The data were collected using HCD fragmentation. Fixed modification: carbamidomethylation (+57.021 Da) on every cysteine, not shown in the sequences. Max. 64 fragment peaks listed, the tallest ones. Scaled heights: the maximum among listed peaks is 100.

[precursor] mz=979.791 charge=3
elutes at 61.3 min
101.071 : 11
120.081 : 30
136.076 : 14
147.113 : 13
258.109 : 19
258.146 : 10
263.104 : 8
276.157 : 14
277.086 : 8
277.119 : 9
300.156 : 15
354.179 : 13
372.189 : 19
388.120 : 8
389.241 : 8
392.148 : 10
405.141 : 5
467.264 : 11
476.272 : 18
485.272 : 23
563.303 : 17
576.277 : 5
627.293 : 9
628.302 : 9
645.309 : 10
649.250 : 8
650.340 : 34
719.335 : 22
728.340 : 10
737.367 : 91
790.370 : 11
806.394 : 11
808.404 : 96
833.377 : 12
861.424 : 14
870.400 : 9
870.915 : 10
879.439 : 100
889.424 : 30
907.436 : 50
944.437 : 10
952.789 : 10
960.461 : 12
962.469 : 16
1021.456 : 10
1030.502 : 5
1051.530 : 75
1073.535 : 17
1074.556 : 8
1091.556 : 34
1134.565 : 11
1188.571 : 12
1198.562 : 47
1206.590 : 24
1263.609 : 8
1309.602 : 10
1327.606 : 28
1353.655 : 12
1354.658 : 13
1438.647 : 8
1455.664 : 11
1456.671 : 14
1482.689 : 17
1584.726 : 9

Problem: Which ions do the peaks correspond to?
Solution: 147.11 y1, 276.16 y2, 389.24 y3, 476.27 y4, 563.30 y5, 650.34 y6, 737.37 y7, 808.40 y8, 879.44 y9, 1051.53 y11, 1198.56 y12, 1327.61 y13, 258.15 b2, 861.42 y9-H2O, 962.47 y10-H2O, 1134.57 y12-CH4SO, 1263.61 y13-CH4SO, 1309.60 y13-H2O, 1021.46 b17-NH3^2, 263.10 internal DF, 277.09 internal EM(ox), 277.12 internal FE, 300.16 internal ALD, 392.15 internal DFE, 120.08 imm(F), 136.08 imm(Y)

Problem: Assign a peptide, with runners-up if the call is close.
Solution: KEKLCYVALDFENEM(ox)ATAASSSSLEK (confidence 90%)

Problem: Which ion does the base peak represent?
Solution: The ion y9 gives the peak at m/z 879.439; it corresponds to the last 9 residues (AASSSSLEK), charge 1+.

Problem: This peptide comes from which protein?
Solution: Actin, alpha skeletal muscle (ACTA1, P68133), residues 215 to 240 (shared; other genes: 3).

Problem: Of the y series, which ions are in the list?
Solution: y1, y2, y3, y4, y5, y6, y7, y8, y9, y11, y12 and y13.

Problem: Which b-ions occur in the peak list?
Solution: b2.